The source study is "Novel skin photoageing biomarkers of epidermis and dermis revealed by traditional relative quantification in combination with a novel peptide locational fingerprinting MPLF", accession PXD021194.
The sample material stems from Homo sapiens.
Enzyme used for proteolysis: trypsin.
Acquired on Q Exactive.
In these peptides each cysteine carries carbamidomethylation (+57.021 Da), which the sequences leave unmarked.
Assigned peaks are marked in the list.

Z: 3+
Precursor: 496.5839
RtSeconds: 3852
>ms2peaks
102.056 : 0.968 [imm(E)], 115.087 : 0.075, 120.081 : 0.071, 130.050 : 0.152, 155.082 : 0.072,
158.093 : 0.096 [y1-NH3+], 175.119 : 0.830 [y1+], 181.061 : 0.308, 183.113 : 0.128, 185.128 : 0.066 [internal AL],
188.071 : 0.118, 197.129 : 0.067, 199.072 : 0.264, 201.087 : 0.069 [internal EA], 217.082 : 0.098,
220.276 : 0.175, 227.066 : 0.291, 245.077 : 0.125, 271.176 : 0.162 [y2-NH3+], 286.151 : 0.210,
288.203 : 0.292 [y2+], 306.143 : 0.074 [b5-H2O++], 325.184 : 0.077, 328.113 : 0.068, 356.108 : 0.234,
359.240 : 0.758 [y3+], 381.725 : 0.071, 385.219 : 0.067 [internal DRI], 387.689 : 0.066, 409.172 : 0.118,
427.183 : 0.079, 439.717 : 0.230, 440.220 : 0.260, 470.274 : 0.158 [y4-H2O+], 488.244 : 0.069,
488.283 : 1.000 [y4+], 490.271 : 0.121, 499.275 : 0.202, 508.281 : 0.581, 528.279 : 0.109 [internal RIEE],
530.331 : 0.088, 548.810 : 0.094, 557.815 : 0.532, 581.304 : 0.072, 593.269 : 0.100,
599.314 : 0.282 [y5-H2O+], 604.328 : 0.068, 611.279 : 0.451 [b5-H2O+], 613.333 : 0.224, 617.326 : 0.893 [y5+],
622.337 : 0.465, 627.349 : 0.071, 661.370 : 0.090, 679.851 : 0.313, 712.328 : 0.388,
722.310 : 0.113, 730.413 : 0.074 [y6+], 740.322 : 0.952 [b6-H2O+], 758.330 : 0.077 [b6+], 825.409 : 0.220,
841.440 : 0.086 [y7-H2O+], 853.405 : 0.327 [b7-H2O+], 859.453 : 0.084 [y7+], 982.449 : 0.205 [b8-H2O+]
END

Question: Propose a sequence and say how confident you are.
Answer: DDRIEELEEALR
Est. probability: 99%
Other possibilities: -

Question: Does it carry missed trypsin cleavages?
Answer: 1 altogether: after R3.

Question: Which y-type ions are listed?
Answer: y1, y2, y3, y4, y5, y6 and y7.

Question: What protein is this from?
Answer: ELKS/Rab6-interacting/CAST family member 1 (ERC1, Q8IUD2), residues 836 to 847.

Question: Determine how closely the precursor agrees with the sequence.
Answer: theoretical_mz=496.5827; error=+2.4 ppm.